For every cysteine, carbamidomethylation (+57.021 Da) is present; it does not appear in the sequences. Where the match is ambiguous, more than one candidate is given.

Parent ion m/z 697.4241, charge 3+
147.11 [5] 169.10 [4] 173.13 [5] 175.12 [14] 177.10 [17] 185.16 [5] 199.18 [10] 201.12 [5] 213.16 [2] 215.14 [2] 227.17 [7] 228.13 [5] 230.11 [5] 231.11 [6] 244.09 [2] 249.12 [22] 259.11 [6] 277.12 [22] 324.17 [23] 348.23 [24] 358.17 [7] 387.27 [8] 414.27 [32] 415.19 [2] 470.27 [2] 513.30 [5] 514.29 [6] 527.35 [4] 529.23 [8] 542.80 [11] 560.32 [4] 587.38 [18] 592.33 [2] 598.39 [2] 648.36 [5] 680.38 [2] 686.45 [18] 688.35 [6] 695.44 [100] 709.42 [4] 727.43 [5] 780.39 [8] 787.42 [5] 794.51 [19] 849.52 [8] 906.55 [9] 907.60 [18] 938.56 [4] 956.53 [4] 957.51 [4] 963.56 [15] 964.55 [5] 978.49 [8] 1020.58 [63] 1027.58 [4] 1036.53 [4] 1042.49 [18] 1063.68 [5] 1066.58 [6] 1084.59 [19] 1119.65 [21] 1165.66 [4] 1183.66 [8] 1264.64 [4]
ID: LLSAQTLTQAGVLVPALPGIK (confidence 0.99)
PTMs: none
Molecular formula: C96H168N24O27
Monoisotopic mass: 2089.2511 Da
Share of listed intensity explained: 45%
Bonds covered: 13 of 20
Measured neutral mass: 2089.250 Da
Stretches of unproven order: S3-Q5, T6-L7, T8-Q9, P18-I20
Fragment matches: 147.11 y1 | 169.10 int PA | 173.13 int LS-CO | 185.16 int VL-CO | 199.18 a2 | 201.12 int LS | 213.16 int VL | 215.14 int TL | 227.17 b2 | 228.13 int AGV | 230.11 int QT | 348.23 y7++ | 414.27 y4 | 513.30 b5 | 527.35 y5 | 598.39 y6 | 695.44 y7 | 709.42 b7-H2O | 727.43 b7 | 794.51 y8 | 907.60 y9 | 956.53 b9 | 1027.58 b10 | 1063.68 y11 | 1066.58 b11-H2O | 1084.59 b11 | 1165.66 b12-H2O | 1183.66 b12
Looks chimeric with: EFVGGGYVTVLVR, 2+, precursor 698.38. Ions: 175.12 y1 | 277.12 b2 | 387.27 y3 | 587.38 y5 | 686.45 y6 | 963.56 y9 | 1020.58 y10 | 1119.65 y11

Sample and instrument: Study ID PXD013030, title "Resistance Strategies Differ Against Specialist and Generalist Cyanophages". Peptides were produced with trypsin as the protease. Spectra were recorded on Q Exactive using HCD fragmentation.